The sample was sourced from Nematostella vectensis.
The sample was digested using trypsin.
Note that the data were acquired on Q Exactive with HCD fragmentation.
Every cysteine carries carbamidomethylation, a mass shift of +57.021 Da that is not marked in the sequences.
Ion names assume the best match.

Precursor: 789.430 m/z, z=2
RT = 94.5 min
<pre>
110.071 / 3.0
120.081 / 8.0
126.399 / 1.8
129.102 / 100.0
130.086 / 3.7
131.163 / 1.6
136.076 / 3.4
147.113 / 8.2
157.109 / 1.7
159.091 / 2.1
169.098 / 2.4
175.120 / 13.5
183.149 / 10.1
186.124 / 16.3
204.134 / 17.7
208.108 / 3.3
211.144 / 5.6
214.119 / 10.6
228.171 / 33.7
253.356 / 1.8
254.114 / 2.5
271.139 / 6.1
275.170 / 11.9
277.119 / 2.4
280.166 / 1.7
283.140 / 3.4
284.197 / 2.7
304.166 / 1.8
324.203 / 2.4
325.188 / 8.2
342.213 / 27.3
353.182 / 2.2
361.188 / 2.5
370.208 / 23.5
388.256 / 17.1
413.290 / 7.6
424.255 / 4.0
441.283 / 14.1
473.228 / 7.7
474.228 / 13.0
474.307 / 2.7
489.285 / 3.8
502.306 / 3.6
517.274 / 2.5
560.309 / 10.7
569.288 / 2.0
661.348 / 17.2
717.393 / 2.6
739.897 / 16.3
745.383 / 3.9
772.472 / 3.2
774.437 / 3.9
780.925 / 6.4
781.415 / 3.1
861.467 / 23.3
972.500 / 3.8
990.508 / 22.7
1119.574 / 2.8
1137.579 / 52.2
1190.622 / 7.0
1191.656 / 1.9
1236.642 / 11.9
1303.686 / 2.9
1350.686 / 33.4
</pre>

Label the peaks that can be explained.
120.081 = imm(F); 129.102 = y1-H2O; 130.086 = y1-NH3; 147.113 = y1; 186.124 = y2-H2O; 204.134 = y2; 211.144 = b2-NH3; 214.119 = internal NV; 228.171 = b2; 275.170 = y3; 277.119 = internal FE; 324.203 = b3-H2O; 325.188 = b3-NH3; 342.213 = b3; 361.188 = internal NVF; 388.256 = y4; 413.290 = a4; 424.255 = b4-NH3; 441.283 = b4; 489.285 = internal KNVF; 560.309 = y6; 569.288 = y11 2+; 661.348 = y7; 717.393 = b6; 739.897 = y14 2+; 774.437 = y8; 780.925 = parent-NH3 2+; 861.467 = y9; 972.500 = y10-H2O; 990.508 = y10; 1119.574 = y11-H2O; 1137.579 = y11; 1236.642 = y12; 1303.686 = b12; 1350.686 = y13

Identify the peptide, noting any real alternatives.
VKNVFESLTGDLAGK
Match confidence: firm, 99%